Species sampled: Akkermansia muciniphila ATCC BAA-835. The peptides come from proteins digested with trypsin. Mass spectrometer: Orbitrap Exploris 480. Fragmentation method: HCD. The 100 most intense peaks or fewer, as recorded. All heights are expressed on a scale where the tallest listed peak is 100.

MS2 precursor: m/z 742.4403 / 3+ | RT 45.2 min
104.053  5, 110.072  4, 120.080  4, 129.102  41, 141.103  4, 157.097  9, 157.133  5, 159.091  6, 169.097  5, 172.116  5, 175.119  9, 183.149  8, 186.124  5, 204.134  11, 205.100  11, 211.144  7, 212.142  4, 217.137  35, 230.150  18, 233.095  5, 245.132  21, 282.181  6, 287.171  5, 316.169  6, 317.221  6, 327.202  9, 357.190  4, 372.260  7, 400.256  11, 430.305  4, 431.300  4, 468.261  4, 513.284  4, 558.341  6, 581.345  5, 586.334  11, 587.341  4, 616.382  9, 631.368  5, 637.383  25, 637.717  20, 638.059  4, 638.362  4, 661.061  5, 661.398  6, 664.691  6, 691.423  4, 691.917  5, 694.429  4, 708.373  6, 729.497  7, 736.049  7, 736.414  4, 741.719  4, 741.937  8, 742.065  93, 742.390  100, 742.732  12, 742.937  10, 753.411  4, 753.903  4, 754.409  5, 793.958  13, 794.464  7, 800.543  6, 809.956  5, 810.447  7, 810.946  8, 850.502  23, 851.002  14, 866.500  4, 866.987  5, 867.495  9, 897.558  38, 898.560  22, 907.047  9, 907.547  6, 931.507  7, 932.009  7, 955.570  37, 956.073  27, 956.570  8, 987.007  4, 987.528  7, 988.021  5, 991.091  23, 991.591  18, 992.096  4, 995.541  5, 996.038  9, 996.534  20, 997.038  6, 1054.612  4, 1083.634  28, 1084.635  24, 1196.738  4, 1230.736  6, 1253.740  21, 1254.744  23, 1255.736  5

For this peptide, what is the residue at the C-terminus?
K, lysine.

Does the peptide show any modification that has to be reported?
Modifications to report: none.

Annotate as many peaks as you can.
104.05 Imm-M, 129.10 y1-18, 186.12 y2-18, 204.13 y2, 217.14 a2, 245.13 b2, 282.18 internal-IAP, 316.17 b3, 431.30 y4, 637.38 y18^3, 637.72 y18^3 13C, 661.06 y19^3, 661.40 y19^3 13C, 729.50 y7, 736.41 b7-18, 754.41 b7, 793.96 y15^2, 794.46 y15^2 13C, 800.54 y8, 850.50 y16^2, 851.00 y16^2 13C, 907.05 y17^2, 907.55 y17^2 13C, 955.57 y18^2, 956.07 y18^2 13C, 956.57 y18^2 13C2, 991.09 y19^2, 991.59 y19^2 13C, 992.10 y19^2 13C2, 995.54 b9, 1230.74 y12

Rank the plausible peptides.
1. MIAPIIDQLSTELAGKIKVGK | 0.99